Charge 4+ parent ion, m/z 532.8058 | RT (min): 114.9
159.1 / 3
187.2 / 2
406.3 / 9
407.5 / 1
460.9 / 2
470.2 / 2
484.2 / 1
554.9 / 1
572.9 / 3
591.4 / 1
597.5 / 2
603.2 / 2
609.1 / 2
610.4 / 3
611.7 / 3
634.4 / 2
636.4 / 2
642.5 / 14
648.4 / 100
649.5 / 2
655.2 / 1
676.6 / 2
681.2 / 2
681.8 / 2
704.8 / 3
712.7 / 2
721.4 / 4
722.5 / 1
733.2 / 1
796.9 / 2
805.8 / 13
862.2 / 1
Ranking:
- SVNIHLLFKELLSDITASK - high, 99%
Mods: none | Formula: C97H162N24O29 | Precursor error: +0.1 ppm | Species: Gallus gallus | Observed mass: 2127.194 Da | Order not fixed by the main ion series: S1-N3, I4-L7, F8-L12, S13-D14, A17-K19
Fragment matches: 406.3 (y4), 721.4 (y7), 676.6 (y12^2+), 610.4 (y16^3+), 704.8 (b12^2+), 805.8 (b14^2+), 609.1 (b16^3+), 159.1 (a2), 636.4 (a6), 642.5 (y17-H2O^3+ or y17-NH3^3+), 722.5 (y7 isotope)

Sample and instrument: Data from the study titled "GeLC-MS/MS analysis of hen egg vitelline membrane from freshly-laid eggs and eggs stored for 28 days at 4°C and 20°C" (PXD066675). The sample was taken from Gallus gallus. The sample: strain: Lohmann Tradition laying hens; material: egg vitelline membrane; time: 0 days (freshly laid); treatment: none (freshly laid). The protein sample was treated with trypsin for digestion. Recorded on LTQ Orbitrap Velos. Low-resolution MS/MS; allow 0.5 m/z on fragment masses.